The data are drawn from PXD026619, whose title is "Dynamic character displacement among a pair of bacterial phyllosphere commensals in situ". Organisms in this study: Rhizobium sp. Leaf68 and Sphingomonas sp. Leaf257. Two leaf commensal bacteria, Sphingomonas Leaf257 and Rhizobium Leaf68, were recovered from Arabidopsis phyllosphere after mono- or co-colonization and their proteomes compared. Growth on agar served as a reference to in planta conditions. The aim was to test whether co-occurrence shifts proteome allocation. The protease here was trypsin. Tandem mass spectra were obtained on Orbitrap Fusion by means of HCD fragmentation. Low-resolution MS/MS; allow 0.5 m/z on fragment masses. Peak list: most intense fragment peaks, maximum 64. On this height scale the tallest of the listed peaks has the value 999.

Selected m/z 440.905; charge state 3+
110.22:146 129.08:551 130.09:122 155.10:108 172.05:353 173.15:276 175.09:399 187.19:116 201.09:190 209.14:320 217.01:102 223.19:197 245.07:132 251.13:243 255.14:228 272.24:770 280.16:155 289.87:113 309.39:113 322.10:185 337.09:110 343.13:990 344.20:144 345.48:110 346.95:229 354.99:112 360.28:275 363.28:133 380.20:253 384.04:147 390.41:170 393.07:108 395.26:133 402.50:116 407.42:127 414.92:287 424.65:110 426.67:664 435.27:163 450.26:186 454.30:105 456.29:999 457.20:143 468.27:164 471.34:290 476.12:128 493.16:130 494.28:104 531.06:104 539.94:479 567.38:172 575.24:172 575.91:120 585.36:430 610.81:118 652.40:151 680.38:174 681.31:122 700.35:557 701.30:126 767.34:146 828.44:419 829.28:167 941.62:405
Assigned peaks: 175.09: y1, 272.24: y2, 343.13: y3, 456.29: y4, 585.36: y5, 700.35: y6, 828.44: y7, 414.92: y7 2+, 941.62: y8, 471.34: y8 2+, 539.94: y9 2+, 575.24: y10 2+, 610.81: y11 2+, 172.05: b2, 380.20: b4, 493.16: b5, 255.14: y2-NH3, 457.20: y4 M+1, 701.30: y6 M+1, 829.28: y7 M+1
Peptide matches:
1. (carb)-GAAHLKDELAPR (highly likely)
Molecular formula: C56H93N19O18
Intensity explained: 50%
Measured neutral mass: 1319.693 Da
Order not fixed by the main ion series: none